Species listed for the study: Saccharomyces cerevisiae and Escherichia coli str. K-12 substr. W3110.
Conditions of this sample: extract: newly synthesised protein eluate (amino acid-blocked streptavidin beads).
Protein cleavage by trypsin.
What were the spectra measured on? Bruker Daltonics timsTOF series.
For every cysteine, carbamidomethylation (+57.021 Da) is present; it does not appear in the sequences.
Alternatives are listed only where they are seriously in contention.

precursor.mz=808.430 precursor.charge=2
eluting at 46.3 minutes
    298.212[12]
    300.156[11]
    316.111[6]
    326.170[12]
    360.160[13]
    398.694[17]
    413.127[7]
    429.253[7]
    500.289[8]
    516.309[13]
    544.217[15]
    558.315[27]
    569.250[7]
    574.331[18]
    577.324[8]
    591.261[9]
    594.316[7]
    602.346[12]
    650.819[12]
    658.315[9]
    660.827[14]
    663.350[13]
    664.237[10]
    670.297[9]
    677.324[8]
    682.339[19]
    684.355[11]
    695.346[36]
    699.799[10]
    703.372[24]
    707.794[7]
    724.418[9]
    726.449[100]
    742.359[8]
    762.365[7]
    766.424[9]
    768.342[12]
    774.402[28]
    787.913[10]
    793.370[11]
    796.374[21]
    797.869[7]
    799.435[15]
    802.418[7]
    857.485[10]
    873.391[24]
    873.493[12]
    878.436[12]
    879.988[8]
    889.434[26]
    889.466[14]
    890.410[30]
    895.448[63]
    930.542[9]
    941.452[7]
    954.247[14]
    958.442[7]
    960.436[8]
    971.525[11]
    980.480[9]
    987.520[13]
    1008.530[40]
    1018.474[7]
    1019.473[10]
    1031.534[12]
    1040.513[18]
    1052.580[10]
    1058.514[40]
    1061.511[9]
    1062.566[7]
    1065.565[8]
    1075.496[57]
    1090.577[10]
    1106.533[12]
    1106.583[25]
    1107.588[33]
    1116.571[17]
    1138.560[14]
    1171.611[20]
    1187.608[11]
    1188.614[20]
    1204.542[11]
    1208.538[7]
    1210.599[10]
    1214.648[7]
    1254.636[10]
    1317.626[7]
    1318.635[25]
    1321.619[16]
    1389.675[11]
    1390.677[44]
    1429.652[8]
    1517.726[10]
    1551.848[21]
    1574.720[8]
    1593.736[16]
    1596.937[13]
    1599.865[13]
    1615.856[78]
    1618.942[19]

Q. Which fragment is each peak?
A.
298.212  b3
326.170  PID internal
429.253  b4
500.289  b5
516.309  y4
650.819  y11-H2O++
663.350  y12-CH4SO++
695.346  y12++
726.449  y6
873.391  b8-NH3
873.493  y7
890.410  b8
987.520  y8
1116.571  y9
1187.608  y10
1318.635  y11
1389.675  y12
1615.856  precursor

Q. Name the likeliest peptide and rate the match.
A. LIAMAENM[Oxidation]PIDILR (confidence 0.99)

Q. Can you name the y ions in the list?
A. y4, y6, y7, y8, y9, y10, y11 and y12.